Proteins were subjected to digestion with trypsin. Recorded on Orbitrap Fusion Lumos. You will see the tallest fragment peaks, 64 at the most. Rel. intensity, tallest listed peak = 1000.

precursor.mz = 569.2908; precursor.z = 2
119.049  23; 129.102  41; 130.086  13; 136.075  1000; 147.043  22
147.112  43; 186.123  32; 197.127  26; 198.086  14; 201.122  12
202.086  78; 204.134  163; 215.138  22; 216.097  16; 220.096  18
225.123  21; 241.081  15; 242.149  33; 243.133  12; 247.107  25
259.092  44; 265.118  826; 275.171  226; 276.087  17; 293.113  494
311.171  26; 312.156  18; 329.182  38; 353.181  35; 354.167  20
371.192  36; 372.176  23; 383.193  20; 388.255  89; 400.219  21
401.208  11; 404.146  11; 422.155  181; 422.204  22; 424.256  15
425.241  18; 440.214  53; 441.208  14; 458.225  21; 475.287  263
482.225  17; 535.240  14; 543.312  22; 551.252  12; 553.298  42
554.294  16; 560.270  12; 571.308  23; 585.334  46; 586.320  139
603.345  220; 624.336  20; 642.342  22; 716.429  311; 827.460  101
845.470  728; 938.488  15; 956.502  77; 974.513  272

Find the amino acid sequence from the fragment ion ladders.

The 2+ precursor at m/z 569.2908 corresponds to a neutral mass of 1136.567 Da.

y ions, from the C-terminus, starting at water plus a proton (19.018):
y1 147.112: +128.094 = K
y2 204.134: +57.022 = G
y3 275.171: +71.037 = A
y4 388.255: +113.084 = L/I
y5 475.287: +87.032 = S
y6 603.345: +128.058 = Q
y7 716.429: +113.084 = L/I
y8 845.470: +129.041 = E
y9 974.513: +129.043 = E
From the last y ion up to MH+: 163.06 = Y

b series, reading in from the N-terminus, initial value a proton (1.007):
b2 293.113: +292.106 = a gap, perhaps E + Y
b3 422.155: +129.042 = E
b4 535.240: +113.085 = L/I

Peptide match YEELQSLAGK; calc. mass 1136.571 Da. Note that the steps do not separate L from I.

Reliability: almost certain
Peak assignments: 129.102 = y(1)-H2O, 130.086 = y(1)-NH3, 136.075 = imm Y, 147.112 = y(1), 186.123 = y(2)-H2O, 198.086 = internal QS-H2O, 201.122 = internal SL, 204.134 = y(2), 215.138 = internal EL-CO, 216.097 = internal QS, 225.123 = internal EL-H2O, 241.081 = internal EE-H2O, 242.149 = internal LQ, 243.133 = internal EL, 259.092 = internal EE, 265.118 = a(2), 275.171 = y(3), 293.113 = b(2), 311.171 = internal LQS-H2O, 329.182 = internal LQS, 353.181 = internal ELQ-H2O, 354.167 = internal EEL-H2O, 371.192 = internal ELQ, 372.176 = internal EEL, 388.255 = y(4), 400.219 = internal QSLA, 404.146 = b(3)-H2O, 422.155 = b(3), 458.225 = internal ELQS, 475.287 = y(5), 535.240 = b(4), 585.334 = y(6)-H2O, 586.320 = y(6)-NH3, 603.345 = y(6), 716.429 = y(7), 827.460 = y(8)-H2O, 845.470 = y(8), 956.502 = y(9)-H2O, 974.513 = y(9)